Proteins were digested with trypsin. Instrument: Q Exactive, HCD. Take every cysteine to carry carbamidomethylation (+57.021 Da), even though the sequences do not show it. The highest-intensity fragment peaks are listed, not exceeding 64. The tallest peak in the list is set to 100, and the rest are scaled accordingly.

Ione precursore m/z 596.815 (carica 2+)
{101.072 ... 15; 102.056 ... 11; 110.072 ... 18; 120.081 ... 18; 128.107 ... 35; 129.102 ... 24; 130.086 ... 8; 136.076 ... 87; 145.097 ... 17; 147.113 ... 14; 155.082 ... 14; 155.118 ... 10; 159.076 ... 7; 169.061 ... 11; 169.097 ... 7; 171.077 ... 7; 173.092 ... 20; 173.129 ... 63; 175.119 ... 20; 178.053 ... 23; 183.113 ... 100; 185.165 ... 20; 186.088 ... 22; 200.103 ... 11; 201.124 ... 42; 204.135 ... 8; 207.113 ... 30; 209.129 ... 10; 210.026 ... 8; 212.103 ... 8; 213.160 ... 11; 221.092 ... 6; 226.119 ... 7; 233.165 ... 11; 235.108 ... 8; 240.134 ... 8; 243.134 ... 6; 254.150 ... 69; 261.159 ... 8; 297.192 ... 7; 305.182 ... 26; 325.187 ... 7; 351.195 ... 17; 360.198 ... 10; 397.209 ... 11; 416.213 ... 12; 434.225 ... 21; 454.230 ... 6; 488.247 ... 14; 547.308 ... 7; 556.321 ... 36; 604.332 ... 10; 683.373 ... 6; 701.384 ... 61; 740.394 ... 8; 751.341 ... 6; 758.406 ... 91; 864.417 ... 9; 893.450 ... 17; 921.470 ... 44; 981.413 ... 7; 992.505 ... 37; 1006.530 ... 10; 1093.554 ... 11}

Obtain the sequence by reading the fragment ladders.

The precursor's neutral mass is 1191.615 Da, given m/z 596.815 and charge 2+.

From the C-terminus, the y series, with water plus one proton (19.018) as its origin:
y1 147.113: +128.095 = K
y2 204.135: +57.022 = G
y3 305.182: +101.047 = T
y4 434.225: +129.043 = E
y5 547.308: +113.083 = L/I
y6 604.332: +57.024 = G
y7 701.384: +97.052 = P
y8 758.406: +57.022 = G
y9 921.470: +163.064 = Y
y10 992.505: +71.035 = A
y11 1093.554: +101.049 = T
What remains between the final y ion and the whole peptide (MH+)? 99.07 = V

Peptide matched to the spectrum: VTAYGPGLETGK, computed mass 1191.614 Da. These steps cannot tell L from I.

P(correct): 0.99
Ion assignments:
Imm-E	102.056
y1-H2O+	129.102
y1-NH3+	130.086
Imm-Y	136.076
internal TA-CO	145.097
y1+	147.113
internal GP	155.082
internal TG	159.076
internal TA	173.092
a2+	173.129
b2-H2O+	183.113
b2+	201.124
y2+	204.135
internal AY-CO	207.113
internal GPG	212.103
internal YG	221.092
internal AY	235.108
internal LE	243.134
b3-H2O+	254.150
y3+	305.182
internal GPGL	325.187
y7++	351.195
internal PGLE	397.209
y4-H2O+	416.213
y4+	434.225
y10-NH3++	488.247
y5+	547.308
y6+	604.332
y7-H2O+	683.373
y7+	701.384
y8-H2O+	740.394
y8+	758.406
y9+	921.470
y10+	992.505
y11+	1093.554